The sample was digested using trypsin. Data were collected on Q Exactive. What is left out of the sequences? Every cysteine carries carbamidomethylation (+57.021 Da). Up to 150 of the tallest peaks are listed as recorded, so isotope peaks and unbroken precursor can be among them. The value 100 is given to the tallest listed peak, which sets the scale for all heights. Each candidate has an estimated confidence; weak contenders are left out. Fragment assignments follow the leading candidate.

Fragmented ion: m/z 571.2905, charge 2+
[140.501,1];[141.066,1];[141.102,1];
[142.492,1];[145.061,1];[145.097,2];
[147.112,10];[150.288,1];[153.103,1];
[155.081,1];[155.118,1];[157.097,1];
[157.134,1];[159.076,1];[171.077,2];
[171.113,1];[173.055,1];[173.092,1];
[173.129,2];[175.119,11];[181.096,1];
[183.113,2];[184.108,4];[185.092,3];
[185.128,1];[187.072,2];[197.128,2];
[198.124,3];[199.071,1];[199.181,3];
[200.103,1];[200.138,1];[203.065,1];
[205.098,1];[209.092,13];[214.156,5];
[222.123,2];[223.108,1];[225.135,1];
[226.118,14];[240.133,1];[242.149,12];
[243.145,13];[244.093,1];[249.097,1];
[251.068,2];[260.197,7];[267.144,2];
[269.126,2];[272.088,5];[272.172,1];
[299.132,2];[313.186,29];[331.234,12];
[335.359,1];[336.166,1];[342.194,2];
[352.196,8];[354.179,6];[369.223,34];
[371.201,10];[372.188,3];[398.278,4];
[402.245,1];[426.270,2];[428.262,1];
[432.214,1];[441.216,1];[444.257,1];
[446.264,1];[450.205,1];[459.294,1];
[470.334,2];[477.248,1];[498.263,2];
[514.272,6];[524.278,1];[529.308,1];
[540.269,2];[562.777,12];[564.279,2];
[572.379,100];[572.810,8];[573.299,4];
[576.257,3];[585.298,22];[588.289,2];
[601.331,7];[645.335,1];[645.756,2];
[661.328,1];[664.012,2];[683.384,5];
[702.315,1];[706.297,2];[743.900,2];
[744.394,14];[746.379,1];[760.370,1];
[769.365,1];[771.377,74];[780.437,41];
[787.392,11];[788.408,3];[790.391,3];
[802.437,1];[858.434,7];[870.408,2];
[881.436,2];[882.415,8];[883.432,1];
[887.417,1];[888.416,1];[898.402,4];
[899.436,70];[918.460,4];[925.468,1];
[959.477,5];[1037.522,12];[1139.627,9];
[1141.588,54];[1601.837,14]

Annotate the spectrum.
175.119: y1 +R
272.172: y2 +P
369.223: y3 +P
498.263: y4 +E
585.298: y5 +S
771.377: y6 +W
899.436: y7 +Q
514.272: y8^2 +K
243.145: b2 +NK
371.201: b3 +Q
870.408: b7
352.196: y3-17
882.415: y7-17
441.216: y7-18^2
225.135: b2-18
226.118: b2-17
354.179: b3-17
562.777: p-17^2

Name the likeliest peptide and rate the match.
NKQWSEPPR
Probability: 99%

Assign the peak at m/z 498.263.
m/z 498.263 is labelled y4, which refers to the last 4 residues (EPPR), charge 1+.

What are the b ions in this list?
b2, b3 and b7.

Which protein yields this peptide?
Complement factor H-related protein 5 (CFHR5, Q9BXR6), residues 494 to 502.

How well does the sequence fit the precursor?
By calculation the m/z is 571.2911, which means an error of -1.0 ppm.